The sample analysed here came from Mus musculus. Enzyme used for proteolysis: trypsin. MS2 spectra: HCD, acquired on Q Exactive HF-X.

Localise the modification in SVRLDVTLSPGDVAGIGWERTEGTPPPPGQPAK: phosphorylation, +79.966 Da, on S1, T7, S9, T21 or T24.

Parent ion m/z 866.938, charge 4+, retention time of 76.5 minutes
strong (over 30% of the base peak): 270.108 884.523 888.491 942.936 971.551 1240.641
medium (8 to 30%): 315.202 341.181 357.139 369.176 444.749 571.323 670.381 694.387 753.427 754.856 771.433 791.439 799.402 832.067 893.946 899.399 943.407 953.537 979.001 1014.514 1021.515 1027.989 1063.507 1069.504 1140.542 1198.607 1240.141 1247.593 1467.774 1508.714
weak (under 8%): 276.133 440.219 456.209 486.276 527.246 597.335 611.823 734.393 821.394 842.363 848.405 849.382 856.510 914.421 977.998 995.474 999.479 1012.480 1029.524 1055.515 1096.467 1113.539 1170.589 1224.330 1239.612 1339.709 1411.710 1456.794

T24 bears the modification, and the peptide is SVRLDVTLSPGDVAGIGWERTEGT(+79.97)PPPPGQPAK. The observation of b23^3 at 799.402 and y10 at 1069.504 is consistent with T24 and inconsistent with T21. Take y17^2 at 942.936, b9 at 971.551 and b12 at 1240.641: this evidence fits T24 and not S9. Fits T24, not T7: b8 at 884.523, b9 at 971.551 and b12 at 1240.641.

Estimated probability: 90%
Could also be: SVRLDVTLSPGDVAGIGWERT(+79.97)EGTPPPPGQPAK (10%)
Ion assignments (top candidate): y9 888.49 | b9 971.55 | b12 1240.64 | b8 884.52 | internal-PGD 270.11 | y17^2 942.94 | y19^2 1027.99 | b9-18 953.54 | y10 1069.50 | y7 694.39 | y3 315.20 | b7 771.43 | y20^2 1063.51 | y19-98^2 979.00 | y17-98^2 893.95 | y8 791.44 | y20-98^2 1014.51 | b6 670.38 | y9^2 444.75 | b23^2 1198.61 | b24-98^2 1240.14 | b15 1467.77 | internal-SPGD 357.14 | y24^2 1247.59 | b7-18 753.43 | b5 571.32 | internal-PGDV 369.18 | y24^3 832.07 | b23^3 799.40 | y16^2 914.42 | b9^2 486.28 | y18^2 999.48 | y6 597.34 | b13 1339.71 | b12-18^2 611.82 | b15^2 734.39 | y15^2 821.39